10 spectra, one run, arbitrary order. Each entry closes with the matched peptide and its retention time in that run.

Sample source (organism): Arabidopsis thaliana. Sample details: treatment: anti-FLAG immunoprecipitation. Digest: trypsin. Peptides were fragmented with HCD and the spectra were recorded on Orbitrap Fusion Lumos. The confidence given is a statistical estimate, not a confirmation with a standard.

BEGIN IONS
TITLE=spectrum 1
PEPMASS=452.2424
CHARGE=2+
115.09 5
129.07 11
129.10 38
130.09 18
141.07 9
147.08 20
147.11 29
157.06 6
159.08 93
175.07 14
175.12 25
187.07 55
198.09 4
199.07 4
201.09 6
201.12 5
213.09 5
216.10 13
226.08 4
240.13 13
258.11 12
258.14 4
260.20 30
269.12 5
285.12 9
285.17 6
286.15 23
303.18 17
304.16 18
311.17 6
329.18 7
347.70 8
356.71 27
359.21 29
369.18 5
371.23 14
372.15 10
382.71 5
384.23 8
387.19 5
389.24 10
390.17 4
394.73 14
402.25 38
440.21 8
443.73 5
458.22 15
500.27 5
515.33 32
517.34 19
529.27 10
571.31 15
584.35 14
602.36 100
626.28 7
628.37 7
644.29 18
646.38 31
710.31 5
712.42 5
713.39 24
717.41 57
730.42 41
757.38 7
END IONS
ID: DAAEKELK (99%)
Identified fragments:
| m/z | ion |
|---|---|
| 147.11 | y1 +K |
| 260.20 | y2 +L |
| 389.24 | y3 +E |
| 517.34 | y4 +K |
| 646.38 | y5 +E |
| 717.41 | y6 +A |
| 359.21 | y6++ |
| 394.73 | y7++ +A |
| 187.07 | b2 +DA |
| 258.11 | b3 +A |
| 644.29 | b6 +EKE |
| 757.38 | b7 +L |
| 129.10 | y1-H2O |
| 130.09 | y1-NH3 |
| 371.23 | y3-H2O |
| 628.37 | y5-H2O |
| 626.28 | b6-H2O |
| 159.08 | a2 |
| 443.73 | precursor-NH3++ |
| 201.09 | internal-AE |
| 311.17 | internal-AEK-H2O |
| 329.18 | internal-AEK |
| 458.22 | internal-AEKE |
Recorded at 14.3 min

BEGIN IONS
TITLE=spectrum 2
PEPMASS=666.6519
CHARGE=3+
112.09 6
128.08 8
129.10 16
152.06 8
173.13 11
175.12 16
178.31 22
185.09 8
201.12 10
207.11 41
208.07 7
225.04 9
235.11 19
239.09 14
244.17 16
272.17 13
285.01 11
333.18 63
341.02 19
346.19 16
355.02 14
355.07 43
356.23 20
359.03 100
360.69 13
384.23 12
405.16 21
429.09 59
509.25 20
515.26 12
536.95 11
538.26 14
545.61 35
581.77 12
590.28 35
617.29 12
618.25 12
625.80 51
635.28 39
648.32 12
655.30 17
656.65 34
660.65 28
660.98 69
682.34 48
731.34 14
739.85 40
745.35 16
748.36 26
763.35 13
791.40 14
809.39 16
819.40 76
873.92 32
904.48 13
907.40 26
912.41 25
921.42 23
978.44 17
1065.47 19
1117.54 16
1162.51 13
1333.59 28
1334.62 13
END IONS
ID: SFERDIAPSAGSDRYGGGR (99%)
Identified fragments:
| m/z | ion |
|---|---|
| 175.12 | y1 +R |
| 346.19 | y4 +GGG |
| 509.25 | y5 +Y |
| 333.18 | y6++ +R |
| 590.28 | y12++ |
| 625.80 | y13++ +A |
| 682.34 | y14++ +I |
| 739.85 | y15++ +D |
| 545.61 | y16+++ +R |
| 235.11 | b2 +SF |
| 635.28 | b5 +ERD |
| 748.36 | b6 +I |
| 819.40 | b7 +A |
| 1333.59 | b13 |
| 745.35 | b14++ +R |
| 912.41 | b18++ |
| 648.32 | y6-NH3 |
| 763.35 | y7-NH3 |
| 907.40 | y9-NH3 |
| 978.44 | y10-NH3 |
| 1065.47 | y11-NH3 |
| 1162.51 | y12-NH3 |
| 581.77 | y12-NH3++ |
| 617.29 | y13-NH3++ |
| 809.39 | y16-NH3++ |
| 873.92 | y17-NH3++ |
| 618.25 | b5-NH3 |
| 731.34 | b6-NH3 |
| 207.11 | a2 |
| 791.40 | a7 |
| 660.65 | precursor-H2O+++ |
| 660.98 | precursor-NH3+++ |
| 185.09 | internal-PS |
| 112.09 | R-NH3 immonium |
Recorded at 24.8 min

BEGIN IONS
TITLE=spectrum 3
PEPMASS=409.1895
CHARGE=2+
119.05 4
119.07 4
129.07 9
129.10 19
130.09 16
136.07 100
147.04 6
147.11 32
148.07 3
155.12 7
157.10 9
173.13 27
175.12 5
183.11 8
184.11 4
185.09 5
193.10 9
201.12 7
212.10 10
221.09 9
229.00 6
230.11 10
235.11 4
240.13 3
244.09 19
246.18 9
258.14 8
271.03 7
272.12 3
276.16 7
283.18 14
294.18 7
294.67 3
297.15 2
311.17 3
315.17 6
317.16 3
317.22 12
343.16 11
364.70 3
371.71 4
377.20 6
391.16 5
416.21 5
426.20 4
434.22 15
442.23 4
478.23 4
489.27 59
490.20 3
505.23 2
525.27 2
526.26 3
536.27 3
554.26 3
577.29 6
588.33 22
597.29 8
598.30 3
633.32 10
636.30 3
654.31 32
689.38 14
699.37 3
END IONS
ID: YGYGTEK (99%)
Identified fragments:
| m/z | ion |
|---|---|
| 147.11 | y1 +K |
| 276.16 | y2 +E |
| 377.20 | y3 +T |
| 434.22 | y4 +G |
| 597.29 | y5 +Y |
| 654.31 | y6 +G |
| 221.09 | b2 +YG |
| 129.10 | y1-H2O |
| 130.09 | y1-NH3 |
| 258.14 | y2-H2O |
| 416.21 | y4-H2O |
| 636.30 | y6-H2O |
| 193.10 | a2 |
| 136.07 | Y immonium |
Probably mixed in: GATVGDAVK, 2+, precursor 409.22. Ions: b2 129.07, b3 230.11, y2 246.18, y3 317.22, y5 489.27, y6 588.33, y7 689.38
Recorded at 17.3 min

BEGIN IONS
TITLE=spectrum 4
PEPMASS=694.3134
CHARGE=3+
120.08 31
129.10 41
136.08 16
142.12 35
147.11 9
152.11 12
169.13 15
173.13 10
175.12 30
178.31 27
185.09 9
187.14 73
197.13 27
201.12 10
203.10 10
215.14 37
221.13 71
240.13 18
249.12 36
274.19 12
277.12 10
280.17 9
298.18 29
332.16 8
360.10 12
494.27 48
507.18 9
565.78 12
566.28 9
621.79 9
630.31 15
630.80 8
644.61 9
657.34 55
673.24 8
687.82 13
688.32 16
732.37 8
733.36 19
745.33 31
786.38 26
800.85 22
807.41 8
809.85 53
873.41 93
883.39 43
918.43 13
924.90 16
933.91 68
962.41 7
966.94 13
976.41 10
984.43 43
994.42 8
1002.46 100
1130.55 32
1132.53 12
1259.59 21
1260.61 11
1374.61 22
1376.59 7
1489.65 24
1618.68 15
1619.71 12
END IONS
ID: LTTFEDDEKESEYGYVR (99%)
Identified fragments:
| m/z | ion |
|---|---|
| 175.12 | y1 +R |
| 274.19 | y2 +V |
| 494.27 | y4 +GY |
| 657.34 | y5 +Y |
| 786.38 | y6 +E |
| 873.41 | y7 +S |
| 1002.46 | y8 +E |
| 1130.55 | y9 +K |
| 565.78 | y9++ |
| 1259.59 | y10 +E |
| 630.31 | y10++ |
| 1374.61 | y11 +D |
| 687.82 | y11++ |
| 1489.65 | y12 +D |
| 745.33 | y12++ |
| 1618.68 | y13 +E |
| 809.85 | y13++ |
| 883.39 | y14++ +F |
| 933.91 | y15++ +T |
| 984.43 | y16++ +T |
| 215.14 | b2 +LT |
| 621.79 | y10-NH3++ |
| 800.85 | y13-H2O++ |
| 924.90 | y15-H2O++ |
| 197.13 | b2-H2O |
| 298.18 | b3-H2O |
| 187.14 | a2 |
| 688.32 | precursor-H2O+++ |
| 185.09 | internal-TT-H2O |
| 203.10 | internal-TT |
| 221.13 | internal-TF-CO |
| 249.12 | internal-TF |
| 277.12 | internal-FE |
| 360.10 | internal-EDD |
| 507.18 | internal-FEDD |
| 120.08 | F immonium |
| 136.08 | Y immonium |
Recorded at 30.9 min

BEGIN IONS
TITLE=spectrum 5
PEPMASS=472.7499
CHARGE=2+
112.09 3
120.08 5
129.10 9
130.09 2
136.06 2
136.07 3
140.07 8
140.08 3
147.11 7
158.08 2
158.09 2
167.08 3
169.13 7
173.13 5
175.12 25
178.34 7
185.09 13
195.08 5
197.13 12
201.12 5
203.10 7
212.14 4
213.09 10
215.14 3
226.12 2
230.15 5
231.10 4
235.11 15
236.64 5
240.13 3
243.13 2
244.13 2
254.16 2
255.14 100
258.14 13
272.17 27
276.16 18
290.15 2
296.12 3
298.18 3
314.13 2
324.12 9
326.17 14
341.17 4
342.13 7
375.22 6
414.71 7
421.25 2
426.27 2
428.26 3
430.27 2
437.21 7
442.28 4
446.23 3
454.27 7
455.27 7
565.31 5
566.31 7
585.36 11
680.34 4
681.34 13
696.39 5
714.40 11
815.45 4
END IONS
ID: ETELPVEK (99%)
Identified fragments:
| m/z | ion |
|---|---|
| 147.11 | y1 +K |
| 276.16 | y2 +E |
| 375.22 | y3 +V |
| 236.64 | y4++ +P |
| 585.36 | y5 +L |
| 714.40 | y6 +E |
| 815.45 | y7 +T |
| 231.10 | b2 +ET |
| 129.10 | y1-H2O |
| 130.09 | y1-NH3 |
| 258.14 | y2-H2O |
| 696.39 | y6-H2O |
| 213.09 | b2-H2O |
| 342.13 | b3-H2O |
| 203.10 | a2 |
| 326.17 | internal-PVE |
Recorded at 23.8 min

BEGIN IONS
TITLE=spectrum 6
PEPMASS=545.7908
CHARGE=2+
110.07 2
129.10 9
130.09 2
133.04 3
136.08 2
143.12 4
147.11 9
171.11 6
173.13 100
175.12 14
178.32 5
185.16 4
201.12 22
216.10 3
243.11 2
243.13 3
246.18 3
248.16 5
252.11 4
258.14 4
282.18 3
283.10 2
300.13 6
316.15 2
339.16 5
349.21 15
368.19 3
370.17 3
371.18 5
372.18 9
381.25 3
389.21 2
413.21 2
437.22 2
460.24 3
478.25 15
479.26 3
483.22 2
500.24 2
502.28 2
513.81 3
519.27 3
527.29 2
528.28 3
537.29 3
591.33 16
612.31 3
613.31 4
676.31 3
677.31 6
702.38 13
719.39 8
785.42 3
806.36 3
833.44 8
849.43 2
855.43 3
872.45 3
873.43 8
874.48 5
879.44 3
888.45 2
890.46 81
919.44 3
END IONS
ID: SLGNQIETTK (99%)
Identified fragments:
| m/z | ion |
|---|---|
| 147.11 | y1 +K |
| 248.16 | y2 +T |
| 349.21 | y3 +T |
| 478.25 | y4 +E |
| 591.33 | y5 +I |
| 719.39 | y6 +Q |
| 833.44 | y7 +N |
| 890.46 | y8 +G |
| 502.28 | y9++ +L |
| 201.12 | b2 +SL |
| 258.14 | b3 +G |
| 500.24 | b5 +NQ |
| 129.10 | y1-H2O |
| 130.09 | y1-NH3 |
| 460.24 | y4-H2O |
| 702.38 | y6-NH3 |
| 872.45 | y8-H2O |
| 873.43 | y8-NH3 |
| 437.22 | y8-NH3++ |
| 483.22 | b5-NH3 |
| 173.13 | a2 |
| 143.12 | internal-LG-CO |
| 171.11 | internal-LG |
| 243.11 | internal-NQ |
| 243.13 | internal-IE |
| 300.13 | internal-GNQ |
| 413.21 | internal-LGNQ |
Recorded at 22.1 min

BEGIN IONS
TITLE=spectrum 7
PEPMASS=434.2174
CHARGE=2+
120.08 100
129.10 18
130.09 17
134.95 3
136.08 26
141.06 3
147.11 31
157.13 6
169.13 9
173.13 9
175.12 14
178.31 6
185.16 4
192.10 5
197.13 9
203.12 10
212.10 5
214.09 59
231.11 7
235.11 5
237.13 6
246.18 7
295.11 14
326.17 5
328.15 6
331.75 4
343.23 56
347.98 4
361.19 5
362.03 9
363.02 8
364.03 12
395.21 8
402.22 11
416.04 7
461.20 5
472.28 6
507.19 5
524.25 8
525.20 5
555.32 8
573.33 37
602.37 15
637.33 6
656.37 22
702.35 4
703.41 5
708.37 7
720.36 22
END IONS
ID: FM(+15.99)TEPVK (99%)
Identified fragments:
| m/z | ion |
|---|---|
| 147.11 | y1 +K |
| 246.18 | y2 +V |
| 343.23 | y3 +P |
| 472.28 | y4 +E |
| 573.33 | y5 +T |
| 720.36 | y6 +M(+15.99) |
| 295.11 | b2 +FM(+15.99) |
| 525.20 | b4 +TE |
| 129.10 | y1-H2O |
| 130.09 | y1-NH3 |
| 555.32 | y5-H2O |
| 656.37 | y6-CH4SO |
| 702.35 | y6-H2O |
| 231.11 | b2-CH4SO |
| 461.20 | b4-CH4SO |
| 507.19 | b4-H2O |
| 402.22 | precursor-CH4SO++ |
| 169.13 | internal-PV-CO |
| 197.13 | internal-PV |
| 326.17 | internal-EPV |
| 328.15 | internal-TEP |
| 120.08 | F immonium |
Recorded at 20.6 min

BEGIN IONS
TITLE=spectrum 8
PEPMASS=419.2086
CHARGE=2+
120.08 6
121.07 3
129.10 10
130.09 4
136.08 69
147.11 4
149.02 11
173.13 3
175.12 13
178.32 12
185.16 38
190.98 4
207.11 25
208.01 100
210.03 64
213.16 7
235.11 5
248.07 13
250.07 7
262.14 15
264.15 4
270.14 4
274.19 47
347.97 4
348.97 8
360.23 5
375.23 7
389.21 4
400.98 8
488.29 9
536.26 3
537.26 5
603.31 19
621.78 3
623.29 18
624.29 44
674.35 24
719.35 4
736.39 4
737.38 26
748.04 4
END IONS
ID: YADVDVR (99%)
Identified fragments:
| m/z | ion |
|---|---|
| 175.12 | y1 +R |
| 274.19 | y2 +V |
| 389.21 | y3 +D |
| 488.29 | y4 +V |
| 603.31 | y5 +D |
| 674.35 | y6 +A |
| 235.11 | b2 +YA |
| 207.11 | a2 |
| 136.08 | Y immonium |
Recorded at 21.7 min

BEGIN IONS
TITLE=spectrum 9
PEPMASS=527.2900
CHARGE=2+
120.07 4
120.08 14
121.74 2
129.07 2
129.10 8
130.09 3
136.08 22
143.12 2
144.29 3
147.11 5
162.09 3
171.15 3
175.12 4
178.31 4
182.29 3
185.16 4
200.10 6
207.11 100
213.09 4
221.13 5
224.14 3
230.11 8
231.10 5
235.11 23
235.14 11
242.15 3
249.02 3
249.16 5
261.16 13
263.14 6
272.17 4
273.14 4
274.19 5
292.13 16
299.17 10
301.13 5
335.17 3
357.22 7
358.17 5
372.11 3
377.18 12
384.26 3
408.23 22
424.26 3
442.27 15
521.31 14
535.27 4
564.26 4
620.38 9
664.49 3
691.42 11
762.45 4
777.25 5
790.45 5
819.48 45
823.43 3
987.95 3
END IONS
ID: SFGAAVIFNK (99%)
Identified fragments:
| m/z | ion |
|---|---|
| 147.11 | y1 +K |
| 261.16 | y2 +N |
| 408.23 | y3 +F |
| 521.31 | y4 +I |
| 620.38 | y5 +V |
| 691.42 | y6 +A |
| 762.45 | y7 +A |
| 819.48 | y8 +G |
| 235.11 | b2 +SF |
| 292.13 | b3 +G |
| 129.10 | y1-H2O |
| 130.09 | y1-NH3 |
| 207.11 | a2 |
| 129.07 | internal-GA |
| 200.10 | internal-GAA |
| 242.15 | internal-AAV |
| 299.17 | internal-GAAV |
| 120.08 | F immonium |
Recorded at 37.2 min

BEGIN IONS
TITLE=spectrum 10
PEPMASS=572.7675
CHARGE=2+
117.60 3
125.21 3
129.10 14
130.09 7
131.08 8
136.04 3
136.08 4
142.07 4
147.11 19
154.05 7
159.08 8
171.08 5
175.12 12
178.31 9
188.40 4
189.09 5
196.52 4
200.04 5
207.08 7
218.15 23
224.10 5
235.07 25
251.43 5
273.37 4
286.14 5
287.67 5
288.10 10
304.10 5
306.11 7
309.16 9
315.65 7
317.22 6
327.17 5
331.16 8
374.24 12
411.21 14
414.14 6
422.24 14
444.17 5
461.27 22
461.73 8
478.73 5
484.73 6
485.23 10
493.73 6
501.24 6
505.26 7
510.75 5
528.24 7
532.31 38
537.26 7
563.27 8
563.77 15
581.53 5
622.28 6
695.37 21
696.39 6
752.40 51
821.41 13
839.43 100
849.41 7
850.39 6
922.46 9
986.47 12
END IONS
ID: ASM(+15.99)SGYASGVAK (99%)
Identified fragments:
| m/z | ion |
|---|---|
| 147.11 | y1 +K |
| 218.15 | y2 +A |
| 317.22 | y3 +V |
| 374.24 | y4 +G |
| 461.27 | y5 +S |
| 532.31 | y6 +A |
| 695.37 | y7 +Y |
| 752.40 | y8 +G |
| 839.43 | y9 +S |
| 986.47 | y10 +M(+15.99) |
| 493.73 | y10++ |
| 159.08 | b2 +AS |
| 306.11 | b3 +M(+15.99) |
| 129.10 | y1-H2O |
| 130.09 | y1-NH3 |
| 821.41 | y9-H2O |
| 411.21 | y9-H2O++ |
| 922.46 | y10-CH4SO |
| 461.73 | y10-CH4SO++ |
| 484.73 | y10-H2O++ |
| 485.23 | y10-NH3++ |
| 528.24 | y11-H2O++ |
| 288.10 | b3-H2O |
| 131.08 | a2 |
| 563.77 | precursor-H2O++ |
| 207.08 | internal-SM(+15.99)-CO |
| 235.07 | internal-SM(+15.99) |
| 136.08 | Y immonium |
Recorded at 18.5 min